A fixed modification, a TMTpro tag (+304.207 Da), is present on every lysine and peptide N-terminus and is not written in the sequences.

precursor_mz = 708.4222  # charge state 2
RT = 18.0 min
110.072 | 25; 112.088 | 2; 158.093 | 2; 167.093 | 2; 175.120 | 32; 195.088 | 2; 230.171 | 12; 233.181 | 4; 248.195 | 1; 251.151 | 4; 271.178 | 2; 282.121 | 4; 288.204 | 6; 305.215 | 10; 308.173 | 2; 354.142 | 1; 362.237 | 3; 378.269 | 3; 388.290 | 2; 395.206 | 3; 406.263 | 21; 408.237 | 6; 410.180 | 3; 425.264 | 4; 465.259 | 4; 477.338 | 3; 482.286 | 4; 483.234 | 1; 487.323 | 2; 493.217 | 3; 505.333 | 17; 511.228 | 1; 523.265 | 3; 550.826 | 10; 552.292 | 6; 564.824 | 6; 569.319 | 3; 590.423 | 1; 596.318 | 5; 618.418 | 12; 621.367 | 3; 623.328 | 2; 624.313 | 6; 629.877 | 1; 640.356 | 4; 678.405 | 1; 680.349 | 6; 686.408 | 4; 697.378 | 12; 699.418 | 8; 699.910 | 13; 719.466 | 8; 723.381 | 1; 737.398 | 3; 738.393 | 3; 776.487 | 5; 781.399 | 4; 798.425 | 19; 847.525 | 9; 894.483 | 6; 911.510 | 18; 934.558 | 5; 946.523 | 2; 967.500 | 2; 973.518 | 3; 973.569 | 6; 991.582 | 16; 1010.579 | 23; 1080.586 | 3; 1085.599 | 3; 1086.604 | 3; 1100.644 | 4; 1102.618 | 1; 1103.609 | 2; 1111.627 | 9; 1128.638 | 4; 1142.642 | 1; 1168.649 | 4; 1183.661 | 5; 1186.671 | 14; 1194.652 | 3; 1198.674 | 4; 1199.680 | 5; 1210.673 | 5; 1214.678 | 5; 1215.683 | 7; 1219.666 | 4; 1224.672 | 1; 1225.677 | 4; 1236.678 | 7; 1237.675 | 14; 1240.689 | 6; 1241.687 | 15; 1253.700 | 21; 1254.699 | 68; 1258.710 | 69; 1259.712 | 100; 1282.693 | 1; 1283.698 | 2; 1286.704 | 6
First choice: TVLTGASGHLR (99%)
Modified residues: only the fixed ones; Monoisotopic mass: 1414.8217 Da; Intensity explained: 43%; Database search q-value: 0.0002; Precursor neutral mass: 1414.830 Da; Order not fixed by the main ion series: none
Assignments: immonium H at 110.07 | immonium R-NH3 at 112.09 | y_1-NH3 at 158.09 | y_1 at 175.12 | y_2-NH3 at 271.18 | int. SGH at 282.12 | y_2 at 288.20 | intact tag at 305.22 | int. GHL at 308.17 | a_1 at 378.27 | int. SGHL at 395.21 | b_1 at 406.26 | y_3-NH3 at 408.24 | y_3 at 425.26 | y_4-NH3 at 465.26 | a_2 at 477.34 | y_4 at 482.29 | b_2-H2O at 487.32 | b_2 at 505.33 | y_5-NH3 at 552.29 | b_9(2+) at 564.82 | y_5 at 569.32 | a_3 at 590.42 | b_3 at 618.42 | b_10(2+) at 621.37 | y_6-NH3 at 623.33 | y_6 at 640.36 | y_7-NH3 at 680.35 | y_7 at 697.38 | parent-H2O(2+) at 699.42 | parent-NH3(2+) at 699.91 | b_4 at 719.47 | b_5 at 776.49 | y_8-NH3 at 781.40 | y_8 at 798.43 | b_6 at 847.53 | y_9-NH3 at 894.48 | y_9 at 911.51 | b_7 at 934.56 | b_8-H2O at 973.57 | b_8 at 991.58 | y_10 at 1010.58 | a_9 at 1100.64 | b_9 at 1128.64

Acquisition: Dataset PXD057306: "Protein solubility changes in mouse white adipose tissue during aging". Derived from Mus musculus. Recorded for this sample: run type: fraction series; material: white adipose tissue; fraction: basic pH reverse phase fraction 34. Peptides were produced with trypsin as the protease. Instrument: Q Exactive HF, HCD.